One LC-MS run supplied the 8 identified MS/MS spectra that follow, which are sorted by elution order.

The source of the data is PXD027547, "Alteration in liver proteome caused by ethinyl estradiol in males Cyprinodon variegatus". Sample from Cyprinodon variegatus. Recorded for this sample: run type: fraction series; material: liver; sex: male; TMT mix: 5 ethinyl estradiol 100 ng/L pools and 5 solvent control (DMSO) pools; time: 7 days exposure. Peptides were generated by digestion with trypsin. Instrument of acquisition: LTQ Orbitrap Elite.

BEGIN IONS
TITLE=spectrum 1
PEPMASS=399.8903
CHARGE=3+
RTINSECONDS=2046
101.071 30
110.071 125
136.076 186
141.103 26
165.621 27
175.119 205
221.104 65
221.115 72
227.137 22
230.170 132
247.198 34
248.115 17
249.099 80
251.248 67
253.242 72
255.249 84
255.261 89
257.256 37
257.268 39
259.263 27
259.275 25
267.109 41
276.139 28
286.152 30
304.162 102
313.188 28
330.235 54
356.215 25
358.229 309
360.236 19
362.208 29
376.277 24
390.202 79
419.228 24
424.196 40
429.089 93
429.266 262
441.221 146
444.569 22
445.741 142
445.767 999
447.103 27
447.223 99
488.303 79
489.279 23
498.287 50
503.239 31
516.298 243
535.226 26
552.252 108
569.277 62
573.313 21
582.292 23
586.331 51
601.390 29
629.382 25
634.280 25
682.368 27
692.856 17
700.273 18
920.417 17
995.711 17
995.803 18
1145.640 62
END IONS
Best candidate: [TMT6plex]-QASLQHER - 0.99
Backbone bonds with an ion: 7 of 7
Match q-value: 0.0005
Peak identities: y1 = 175.119 | y2 = 304.162 | y3 = 441.221 | y3++ = 221.115 | y4 = 569.277 | y5 = 682.368 | b1 = 358.229 | b2 = 429.266 | b3 = 516.298 | b4 = 629.382 | y2-H2O = 286.152 | y3-NH3 = 424.196 | y4-NH3 = 552.252 | y4-H2O++ = 276.139 | b3-H2O = 498.287 | a1 = 330.235 | a3 = 488.303 | a4 = 601.390 | imm Q = 101.071 | imm H = 110.071 | whole tag = 230.170

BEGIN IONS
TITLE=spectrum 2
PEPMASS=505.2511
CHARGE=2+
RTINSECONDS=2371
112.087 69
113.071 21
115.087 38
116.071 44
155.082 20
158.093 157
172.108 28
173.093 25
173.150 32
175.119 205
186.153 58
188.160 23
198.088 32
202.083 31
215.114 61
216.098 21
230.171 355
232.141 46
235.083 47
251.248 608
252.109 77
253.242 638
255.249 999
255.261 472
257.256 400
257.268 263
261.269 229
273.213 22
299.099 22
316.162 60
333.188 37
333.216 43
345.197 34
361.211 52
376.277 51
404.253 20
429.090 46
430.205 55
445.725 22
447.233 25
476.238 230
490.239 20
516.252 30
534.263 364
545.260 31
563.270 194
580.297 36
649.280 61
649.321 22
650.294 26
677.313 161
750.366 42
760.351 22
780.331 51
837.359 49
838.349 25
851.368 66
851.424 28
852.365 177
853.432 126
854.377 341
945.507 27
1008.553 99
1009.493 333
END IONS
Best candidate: [TMT6plex]-MDSNTGR - 0.99
Backbone bonds with an ion: 6 of 6
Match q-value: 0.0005
Peak identities: y1 = 175.119 | y2 = 232.141 | y3 = 333.188 | y4 = 447.233 | y5 = 534.263 | b1 = 361.211 | b2 = 476.238 | b3 = 563.270 | b4 = 677.313 | y1-NH3 = 158.093 | y2-NH3 = 215.114 | y3-NH3 = 316.162 | y4-NH3 = 430.205 | y5-H2O = 516.252 | b3-H2O = 545.260 | b5-H2O = 760.351 | a1 = 333.216 | a4 = 649.321 | parent = 1009.493 | imm R-NH3 = 112.087 | whole tag = 230.171

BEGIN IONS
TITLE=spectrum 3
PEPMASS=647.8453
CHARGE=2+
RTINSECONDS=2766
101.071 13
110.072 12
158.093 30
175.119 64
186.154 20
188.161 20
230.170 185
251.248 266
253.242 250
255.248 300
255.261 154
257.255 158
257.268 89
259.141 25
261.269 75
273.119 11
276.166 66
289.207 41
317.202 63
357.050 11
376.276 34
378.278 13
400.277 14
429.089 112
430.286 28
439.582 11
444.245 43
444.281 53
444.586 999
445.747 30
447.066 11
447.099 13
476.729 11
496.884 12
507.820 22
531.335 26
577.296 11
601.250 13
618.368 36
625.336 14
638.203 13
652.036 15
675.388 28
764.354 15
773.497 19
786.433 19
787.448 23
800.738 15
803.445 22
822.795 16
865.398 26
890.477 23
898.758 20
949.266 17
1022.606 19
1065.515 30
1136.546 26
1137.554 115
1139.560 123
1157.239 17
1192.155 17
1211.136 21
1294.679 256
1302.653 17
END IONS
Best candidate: [TMT6plex]-SITSGQSETR - 0.90
Backbone bonds with an ion: 9 of 9
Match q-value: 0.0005
Peak identities: y1 = 175.119 | y2 = 276.166 | y7 = 764.354 | y8 = 865.398 | b1 = 317.202 | b2 = 430.286 | b3 = 531.335 | b4 = 618.368 | b5 = 675.388 | b6 = 803.445 | b7 = 890.477 | y1-NH3 = 158.093 | y2-NH3 = 259.141 | a1 = 289.207 | parent = 1294.679 | imm Q = 101.071 | whole tag = 230.170

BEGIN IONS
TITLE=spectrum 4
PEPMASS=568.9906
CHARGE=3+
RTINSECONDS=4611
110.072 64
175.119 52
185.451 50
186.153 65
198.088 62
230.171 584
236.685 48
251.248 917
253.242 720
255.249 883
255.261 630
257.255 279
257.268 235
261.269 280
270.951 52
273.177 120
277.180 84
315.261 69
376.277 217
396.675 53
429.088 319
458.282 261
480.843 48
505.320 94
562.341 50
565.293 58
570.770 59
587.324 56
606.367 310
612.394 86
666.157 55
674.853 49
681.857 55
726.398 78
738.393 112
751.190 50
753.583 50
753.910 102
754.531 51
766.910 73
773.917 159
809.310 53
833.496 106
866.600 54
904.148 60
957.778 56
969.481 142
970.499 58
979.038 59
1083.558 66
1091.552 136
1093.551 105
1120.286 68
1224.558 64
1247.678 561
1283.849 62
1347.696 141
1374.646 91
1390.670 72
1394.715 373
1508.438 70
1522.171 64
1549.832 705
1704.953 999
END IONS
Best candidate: [TMT6plex]-LDEREGGITEK[TMT6plex] - 0.99
Backbone bonds with an ion: 7 of 10
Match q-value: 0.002
Peak identities: y1 = 376.277 | y2 = 505.320 | y3 = 606.367 | y6 = 833.496 | y9 = 1247.678 | y10++ = 681.857 | b2 = 458.282 | b3 = 587.324 | b4-NH3 = 726.398 | b7-NH3 = 969.481 | a1 = 315.261 | parent = 1704.953 | whole tag = 230.171

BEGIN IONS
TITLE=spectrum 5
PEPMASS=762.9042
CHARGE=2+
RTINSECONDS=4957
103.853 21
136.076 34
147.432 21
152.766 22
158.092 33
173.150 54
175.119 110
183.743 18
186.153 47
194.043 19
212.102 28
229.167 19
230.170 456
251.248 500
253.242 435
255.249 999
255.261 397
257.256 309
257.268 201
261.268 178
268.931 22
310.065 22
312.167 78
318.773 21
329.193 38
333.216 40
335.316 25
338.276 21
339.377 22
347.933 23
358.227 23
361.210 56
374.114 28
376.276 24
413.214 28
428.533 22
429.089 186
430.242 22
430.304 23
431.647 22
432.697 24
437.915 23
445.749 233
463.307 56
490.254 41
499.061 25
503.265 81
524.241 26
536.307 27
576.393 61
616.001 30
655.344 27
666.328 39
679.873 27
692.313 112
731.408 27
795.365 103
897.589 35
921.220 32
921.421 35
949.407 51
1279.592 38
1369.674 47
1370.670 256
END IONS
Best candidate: [TMT6plex]-MESDQELSK[TMT6plex] - 0.90
Backbone bonds with an ion: 6 of 8
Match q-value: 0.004
Peak identities: y1 = 376.276 | y2 = 463.307 | y3 = 576.393 | b1 = 361.210 | b2 = 490.254 | b4 = 692.313 | b6 = 949.407 | a1 = 333.216 | a6 = 921.421 | whole tag = 230.170
Likely interfering peptide: [TMT6plex]-TGDYELTSTPGR, charge 2, m/z 763.39; its peaks: y1 = 175.119 | y3 = 329.193 | y4 = 430.242 | b3 = 503.265 | b4 = 666.328 | y7 = 731.408

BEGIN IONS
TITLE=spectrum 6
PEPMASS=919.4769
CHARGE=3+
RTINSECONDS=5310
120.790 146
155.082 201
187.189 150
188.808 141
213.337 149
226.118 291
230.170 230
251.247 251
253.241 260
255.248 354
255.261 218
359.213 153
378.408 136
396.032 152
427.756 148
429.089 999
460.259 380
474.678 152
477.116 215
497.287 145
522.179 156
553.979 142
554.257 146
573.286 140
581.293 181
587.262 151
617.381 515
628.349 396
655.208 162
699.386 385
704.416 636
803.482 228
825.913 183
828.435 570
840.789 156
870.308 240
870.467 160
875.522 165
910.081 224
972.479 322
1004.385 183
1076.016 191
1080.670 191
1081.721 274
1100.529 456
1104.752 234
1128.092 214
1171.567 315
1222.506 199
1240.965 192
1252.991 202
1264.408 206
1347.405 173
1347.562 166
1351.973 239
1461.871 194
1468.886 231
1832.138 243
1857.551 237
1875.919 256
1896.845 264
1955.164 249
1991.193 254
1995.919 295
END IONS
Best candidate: [TMT6plex]-ETPAAESGQAASPGAAAGEAVSPSGK[TMT6plex] - 0.90
Backbone bonds with an ion: 11 of 25
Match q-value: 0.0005
Peak identities: y4 = 617.381 | y5 = 704.416 | y6 = 803.482 | b1 = 359.213 | b2 = 460.259 | b4 = 628.349 | b5 = 699.386 | b6 = 828.435 | b8 = 972.479 | b9 = 1100.529 | b10 = 1171.567 | int. PGA = 226.118 | whole tag = 230.170

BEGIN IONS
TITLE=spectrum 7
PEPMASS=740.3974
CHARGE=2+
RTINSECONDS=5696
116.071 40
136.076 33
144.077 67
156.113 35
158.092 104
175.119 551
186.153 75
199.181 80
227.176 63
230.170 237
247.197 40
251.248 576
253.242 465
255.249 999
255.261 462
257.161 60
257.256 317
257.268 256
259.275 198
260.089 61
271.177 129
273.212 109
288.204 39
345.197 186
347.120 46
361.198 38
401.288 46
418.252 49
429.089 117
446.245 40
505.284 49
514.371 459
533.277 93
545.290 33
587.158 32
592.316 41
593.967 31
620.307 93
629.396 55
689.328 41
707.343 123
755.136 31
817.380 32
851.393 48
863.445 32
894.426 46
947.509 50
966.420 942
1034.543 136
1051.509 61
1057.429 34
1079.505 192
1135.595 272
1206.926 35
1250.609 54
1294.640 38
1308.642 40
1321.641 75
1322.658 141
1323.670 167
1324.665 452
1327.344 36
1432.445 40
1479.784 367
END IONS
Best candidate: [TMT6plex]-DTSSSSGDLLLR - 0.99
Backbone bonds with an ion: 10 of 11
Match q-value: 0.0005
Peak identities: y1 = 175.119 | y2 = 288.204 | y3 = 401.288 | y4 = 514.371 | y5 = 629.396 | y9 = 947.509 | y10 = 1034.543 | y11 = 1135.595 | b1 = 345.197 | b2 = 446.245 | b3 = 533.277 | b4 = 620.307 | b5 = 707.343 | b7 = 851.393 | b8 = 966.420 | b9 = 1079.505 | y1-NH3 = 158.092 | y2-NH3 = 271.177 | b5-H2O = 689.328 | a2 = 418.252 | a3 = 505.284 | a4 = 592.316 | a9 = 1051.509 | parent = 1479.784 | int. SGD = 260.089 | int. SSGD = 347.120 | whole tag = 230.170

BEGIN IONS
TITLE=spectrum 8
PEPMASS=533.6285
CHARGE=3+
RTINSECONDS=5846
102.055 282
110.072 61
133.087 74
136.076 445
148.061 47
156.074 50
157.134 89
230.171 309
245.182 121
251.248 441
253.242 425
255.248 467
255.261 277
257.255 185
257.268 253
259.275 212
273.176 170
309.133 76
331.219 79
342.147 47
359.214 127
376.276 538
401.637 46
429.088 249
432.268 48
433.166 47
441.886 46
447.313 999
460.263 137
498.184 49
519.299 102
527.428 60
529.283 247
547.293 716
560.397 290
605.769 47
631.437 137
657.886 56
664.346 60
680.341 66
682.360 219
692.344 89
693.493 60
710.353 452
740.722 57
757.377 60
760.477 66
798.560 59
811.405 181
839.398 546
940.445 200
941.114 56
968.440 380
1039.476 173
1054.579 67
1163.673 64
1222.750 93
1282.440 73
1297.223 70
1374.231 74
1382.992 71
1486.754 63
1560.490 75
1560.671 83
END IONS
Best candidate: [TMT6plex]-ETSYEEALAK[TMT6plex] - 0.99
Backbone bonds with an ion: 9 of 9
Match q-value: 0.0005
Peak identities: y1 = 376.276 | y2 = 447.313 | y3 = 560.397 | y4 = 631.437 | y5 = 760.477 | b1 = 359.214 | b2 = 460.263 | b3 = 547.293 | b4 = 710.353 | b5 = 839.398 | b6 = 968.440 | b7 = 1039.476 | b3-H2O = 529.283 | b4-H2O = 692.344 | a1 = 331.219 | a2 = 432.268 | a3 = 519.299 | a4 = 682.360 | a5 = 811.405 | a6 = 940.445 | imm E = 102.055 | imm Y = 136.076 | whole tag = 230.171